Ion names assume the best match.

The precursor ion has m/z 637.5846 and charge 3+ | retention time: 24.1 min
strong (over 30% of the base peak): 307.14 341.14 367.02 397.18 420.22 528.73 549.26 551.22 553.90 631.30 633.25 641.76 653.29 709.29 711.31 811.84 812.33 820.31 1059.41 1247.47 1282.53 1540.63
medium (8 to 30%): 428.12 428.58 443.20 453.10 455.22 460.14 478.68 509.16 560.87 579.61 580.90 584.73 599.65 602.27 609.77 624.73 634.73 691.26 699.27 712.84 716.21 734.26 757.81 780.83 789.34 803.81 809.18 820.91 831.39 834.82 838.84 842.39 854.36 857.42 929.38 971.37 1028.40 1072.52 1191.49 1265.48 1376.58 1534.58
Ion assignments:
- 812.33: y(14)^2+ isotope
- 811.84: y(14)^2+
- 641.76: y(10)^2+
- 307.14: y(2)
- 341.14: int. DPQ
- 633.25: y(10)-NH3^2+
- 709.29: y(5)
- 549.26: y(4)
- 420.22: y(3)
- 1282.53: y(10)
- 838.84: y(15)-NH3^2+
- 1265.48: y(10)-NH3
- 584.73: y(9)-NH3^2+
- 699.27: y(11)^2+
- 854.36: b(9)
Proposed peptide: GC(cam)APGADPQSNM(ox)C(cam)ELC(cam)K - 99%
Chemical formula: C73H119N23O29S4 | Calculated monoisotopic mass: 1909.7427 Da | Cleavages seen: 8 of 16 | Order taken from the database: G1-A3, P4-A6, P8-Q9, S10-M12, C16-K17

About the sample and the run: Protein cleavage by trypsin. The experiment used timsTOF Pro as its mass spectrometer.